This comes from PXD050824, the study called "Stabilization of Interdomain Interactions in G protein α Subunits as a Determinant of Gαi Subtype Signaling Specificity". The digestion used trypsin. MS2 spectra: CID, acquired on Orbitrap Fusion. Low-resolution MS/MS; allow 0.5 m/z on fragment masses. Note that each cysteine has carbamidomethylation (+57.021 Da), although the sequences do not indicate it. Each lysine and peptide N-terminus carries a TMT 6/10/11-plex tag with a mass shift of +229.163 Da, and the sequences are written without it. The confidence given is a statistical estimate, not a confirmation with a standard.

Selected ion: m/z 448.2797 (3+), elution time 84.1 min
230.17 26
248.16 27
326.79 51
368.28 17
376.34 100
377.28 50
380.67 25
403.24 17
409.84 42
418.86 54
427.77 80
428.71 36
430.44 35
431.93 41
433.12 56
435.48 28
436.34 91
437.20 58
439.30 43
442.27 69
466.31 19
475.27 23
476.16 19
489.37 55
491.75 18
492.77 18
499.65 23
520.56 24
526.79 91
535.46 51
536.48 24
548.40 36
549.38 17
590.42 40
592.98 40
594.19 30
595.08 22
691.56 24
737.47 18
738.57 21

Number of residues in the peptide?
7 amino acid residues.

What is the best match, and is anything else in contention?
HVWTTLK
Probability correct: 0.99

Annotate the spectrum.
b3^2+ 326.79 | b4-H2O^2+ 368.28 | y1 376.34 | b5^2+ 427.77 | y5^2+ 439.30 | precursor-H2O^3+ 442.27 | b2 466.31 | b6-H2O^2+ 475.27 | y2 489.37 | y3 590.42 | y4 691.56